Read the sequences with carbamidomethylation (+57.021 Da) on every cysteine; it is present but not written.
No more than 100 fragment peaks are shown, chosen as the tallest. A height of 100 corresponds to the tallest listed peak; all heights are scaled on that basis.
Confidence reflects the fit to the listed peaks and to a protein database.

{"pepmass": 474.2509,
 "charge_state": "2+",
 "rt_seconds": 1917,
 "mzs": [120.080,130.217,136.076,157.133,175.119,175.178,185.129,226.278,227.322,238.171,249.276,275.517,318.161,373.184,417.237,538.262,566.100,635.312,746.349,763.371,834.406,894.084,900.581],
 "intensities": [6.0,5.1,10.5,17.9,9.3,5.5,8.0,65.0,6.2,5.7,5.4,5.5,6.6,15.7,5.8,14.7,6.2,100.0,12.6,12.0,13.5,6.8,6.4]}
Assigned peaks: 175.119 -> y1 +R, 538.262 -> y4 +YAE, 635.312 -> y5 +P, 318.161 -> y5++, 763.371 -> y6 +Q, 834.406 -> y7 +A, 185.129 -> b2 +LA, 746.349 -> y6-NH3, 373.184 -> y6-H2O++, 157.133 -> a2, 136.076 -> imm. Y
Potential peptides: {"LAQPYAER": 0.99}
Modifications: none
Precursor mass error: +0.0 ppm
Share of listed intensity explained: 63%
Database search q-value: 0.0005
Taxon: Chlamydomonas reinhardtii

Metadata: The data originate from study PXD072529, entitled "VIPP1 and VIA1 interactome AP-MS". Species in the dataset: Synechocystis sp. PCC 6803 and Chlamydomonas reinhardtii. Conditions of this sample: extract: co-immunoprecipitation eluate, in-gel trypsin digest. Protein cleavage by trypsin. Fragmentation type: HCD.